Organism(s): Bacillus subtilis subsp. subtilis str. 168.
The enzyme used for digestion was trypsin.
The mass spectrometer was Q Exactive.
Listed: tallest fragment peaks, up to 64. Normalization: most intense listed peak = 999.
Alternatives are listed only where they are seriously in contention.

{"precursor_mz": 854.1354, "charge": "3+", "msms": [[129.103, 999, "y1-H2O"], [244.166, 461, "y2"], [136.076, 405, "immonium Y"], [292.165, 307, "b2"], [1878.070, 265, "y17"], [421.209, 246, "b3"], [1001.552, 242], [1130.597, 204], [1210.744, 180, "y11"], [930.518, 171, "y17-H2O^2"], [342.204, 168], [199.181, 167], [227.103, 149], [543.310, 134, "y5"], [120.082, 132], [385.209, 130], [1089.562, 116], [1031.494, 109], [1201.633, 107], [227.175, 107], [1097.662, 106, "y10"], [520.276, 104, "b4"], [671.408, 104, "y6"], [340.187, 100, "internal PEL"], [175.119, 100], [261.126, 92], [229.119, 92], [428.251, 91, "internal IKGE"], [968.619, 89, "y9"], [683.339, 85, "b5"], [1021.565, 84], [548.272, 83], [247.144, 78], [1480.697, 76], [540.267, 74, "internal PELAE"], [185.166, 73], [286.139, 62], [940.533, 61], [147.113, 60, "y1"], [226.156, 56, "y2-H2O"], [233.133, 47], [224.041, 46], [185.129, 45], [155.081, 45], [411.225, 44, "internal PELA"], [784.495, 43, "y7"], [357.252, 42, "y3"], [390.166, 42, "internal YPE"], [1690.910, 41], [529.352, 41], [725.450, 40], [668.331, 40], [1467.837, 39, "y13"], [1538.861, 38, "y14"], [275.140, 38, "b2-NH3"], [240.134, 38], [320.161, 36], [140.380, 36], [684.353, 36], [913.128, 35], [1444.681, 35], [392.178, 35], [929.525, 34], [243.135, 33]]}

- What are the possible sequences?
  YKEVYPELAEQLELAIKGELPK (99%)

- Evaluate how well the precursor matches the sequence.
  With a calculated m/z of 854.1351, the error comes to +0.3 ppm.

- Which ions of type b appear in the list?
  b2, b3, b4 and b5.

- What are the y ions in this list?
  y1, y2, y3, y5, y6, y7, y9, y10, y11, y13, y14 and y17.